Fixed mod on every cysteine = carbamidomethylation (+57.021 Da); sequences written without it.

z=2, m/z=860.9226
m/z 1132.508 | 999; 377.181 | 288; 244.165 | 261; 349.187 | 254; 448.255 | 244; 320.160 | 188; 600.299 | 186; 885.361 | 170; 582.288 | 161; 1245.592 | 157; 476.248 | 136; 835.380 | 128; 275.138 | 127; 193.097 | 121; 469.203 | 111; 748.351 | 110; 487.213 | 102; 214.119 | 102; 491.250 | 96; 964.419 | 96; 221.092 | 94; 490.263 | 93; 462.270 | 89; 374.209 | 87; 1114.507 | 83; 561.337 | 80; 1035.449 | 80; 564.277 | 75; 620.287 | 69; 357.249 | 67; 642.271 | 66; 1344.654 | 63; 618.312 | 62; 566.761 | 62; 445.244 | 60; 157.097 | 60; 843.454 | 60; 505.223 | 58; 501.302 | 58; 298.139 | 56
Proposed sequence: GVGYVIPAESGAEQDTK
Confidence in the match: 99%
Lower-ranked matches: none
Molecular formula: C74H117N19O28; Mass error: -0.5 ppm; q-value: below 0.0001; From protein: Two component transcriptional regulator, winged helix family (Rmet_5798, Q1LB19); Position in protein: 218-234; Precursor neutral mass: 1719.831 Da; Order taken from the database: G1-V2, G11-A12, Q14-K17
Assignments: b2 = 157.10, internal GY-CO = 193.10, b3 = 214.12, internal GY = 221.09, internal PAE = 298.14, internal VGY = 320.16, a4 = 349.19, b4 = 377.18, a5 = 448.26, b5 = 476.25, y4 = 491.25, y11++ = 566.76, y5 = 620.29, y7 = 748.35, y8 = 835.38, y9 = 964.42, y10 = 1035.45, y11-H2O = 1114.51, y11 = 1132.51, y12 = 1245.59, y13 = 1344.65

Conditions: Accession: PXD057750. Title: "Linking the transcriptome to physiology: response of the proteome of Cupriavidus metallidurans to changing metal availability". Material from Cupriavidus metallidurans CH34 was analysed. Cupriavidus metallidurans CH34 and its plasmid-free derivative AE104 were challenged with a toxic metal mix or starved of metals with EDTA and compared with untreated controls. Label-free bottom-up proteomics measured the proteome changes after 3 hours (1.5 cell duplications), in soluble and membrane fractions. The digesting enzyme was trypsin. Instrument: Orbitrap Exploris 480; fragmentation: HCD.